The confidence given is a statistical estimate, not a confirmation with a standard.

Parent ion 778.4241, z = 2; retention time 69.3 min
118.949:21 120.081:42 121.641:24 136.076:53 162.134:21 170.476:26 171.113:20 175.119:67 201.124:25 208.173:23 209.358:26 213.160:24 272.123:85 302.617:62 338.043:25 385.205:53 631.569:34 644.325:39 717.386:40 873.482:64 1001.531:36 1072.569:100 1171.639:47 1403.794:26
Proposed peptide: DGVLVAQGVAGSVLDR
ID confidence: strong, 90%
Mods: none; Formula: C66H114N20O23; Precursor error: -1.9 ppm; Cleavages seen: 7 of 15; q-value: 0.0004; Measured neutral mass: 1554.834 Da
Ions assigned:
- internal VA, 171.113
- y(1), 175.119
- internal VL, 213.160
- b(3), 272.123
- b(4), 385.205
- y(7), 717.386
- y(9), 873.482
- y(10), 1001.531
- y(11), 1072.569
- y(12), 1171.639

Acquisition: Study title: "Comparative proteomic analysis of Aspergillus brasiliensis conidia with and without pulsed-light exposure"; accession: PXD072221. The analysed material came from Aspergillus brasiliensis CBS 101740. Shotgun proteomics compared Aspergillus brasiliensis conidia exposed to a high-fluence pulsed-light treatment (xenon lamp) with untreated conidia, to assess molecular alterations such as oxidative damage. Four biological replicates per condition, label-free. Conditions of this sample: strain: CBS 101740; material: conidia; treatment: untreated control; dose: 0 J/cm2. Enzyme: trypsin. MS/MS acquired on Q Exactive HF.